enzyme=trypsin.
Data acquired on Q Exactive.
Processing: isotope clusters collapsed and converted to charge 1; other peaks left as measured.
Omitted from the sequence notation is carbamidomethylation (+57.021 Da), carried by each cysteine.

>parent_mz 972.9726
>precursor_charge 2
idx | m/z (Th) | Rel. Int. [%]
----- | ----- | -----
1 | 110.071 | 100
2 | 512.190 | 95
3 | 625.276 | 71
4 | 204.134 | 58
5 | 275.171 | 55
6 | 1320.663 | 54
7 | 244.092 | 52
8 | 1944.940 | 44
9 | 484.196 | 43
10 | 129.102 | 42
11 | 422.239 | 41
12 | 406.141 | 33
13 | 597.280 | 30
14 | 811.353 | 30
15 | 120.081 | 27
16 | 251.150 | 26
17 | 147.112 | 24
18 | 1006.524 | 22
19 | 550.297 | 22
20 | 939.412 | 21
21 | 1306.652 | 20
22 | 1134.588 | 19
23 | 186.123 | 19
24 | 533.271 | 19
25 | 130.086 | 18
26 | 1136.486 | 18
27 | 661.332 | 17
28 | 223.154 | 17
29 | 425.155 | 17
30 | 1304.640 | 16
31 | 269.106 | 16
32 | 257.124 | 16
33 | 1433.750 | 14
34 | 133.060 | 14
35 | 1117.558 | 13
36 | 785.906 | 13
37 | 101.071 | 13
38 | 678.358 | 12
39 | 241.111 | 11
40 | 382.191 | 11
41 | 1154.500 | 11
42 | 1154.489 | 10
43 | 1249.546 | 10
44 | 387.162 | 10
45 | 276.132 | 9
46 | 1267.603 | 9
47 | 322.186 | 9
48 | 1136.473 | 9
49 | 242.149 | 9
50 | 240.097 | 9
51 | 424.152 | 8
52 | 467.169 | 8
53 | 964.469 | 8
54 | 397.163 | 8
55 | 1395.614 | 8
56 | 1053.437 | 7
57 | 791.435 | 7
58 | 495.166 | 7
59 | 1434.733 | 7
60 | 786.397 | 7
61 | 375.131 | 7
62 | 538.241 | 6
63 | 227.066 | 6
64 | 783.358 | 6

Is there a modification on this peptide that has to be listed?
Nope.

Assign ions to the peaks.
147.112 y1 +K, 204.134 y2 +G, 275.171 y3 +A, 422.239 y4 +F, 550.297 y5 +Q, 678.358 y6 +Q, 791.435 y7 +L, 1006.524 y9 +NT, 1134.588 y10 +Q, 1320.663 y11 +W, 1433.750 y12 +L, 785.906 y13^2+ +H, 244.092 b2 +DQ, 375.131 b3 +M, 512.190 b4 +H, 625.276 b5 +L, 811.353 b6 +W, 939.412 b7 +Q, 1154.500 b9 +NT, 129.102 y1-H2O, 130.086 y1-NH3, 186.123 y2-H2O, 533.271 y5-NH3, 661.332 y6-NH3, 1117.558 y10-NH3, 227.066 b2-NH3, 495.166 b4-NH3, 1136.486 b9-H2O, 484.196 a4, 597.280 a5, 783.358 a6, 1944.940 precursor, 223.154 internal HL-CO, 241.111 internal MH-CO, 242.149 internal LQ, 251.150 internal HL, 257.124 internal QQ, 269.106 internal MH, 276.132 internal QF, 382.191 internal MHL, 397.163 internal QMH, 101.071 imm Q, 110.071 imm H, 120.081 imm F

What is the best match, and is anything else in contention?
DQMHLWQNTLQQFAGK, near certain, 99%

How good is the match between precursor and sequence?
By calculation the m/z is 972.9729, which means an error of -0.3 ppm.

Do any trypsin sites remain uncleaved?
Missed sites: 0.

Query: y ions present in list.
y1, y2, y3, y4, y5, y6, y7, y9, y10, y11, y12 and y13.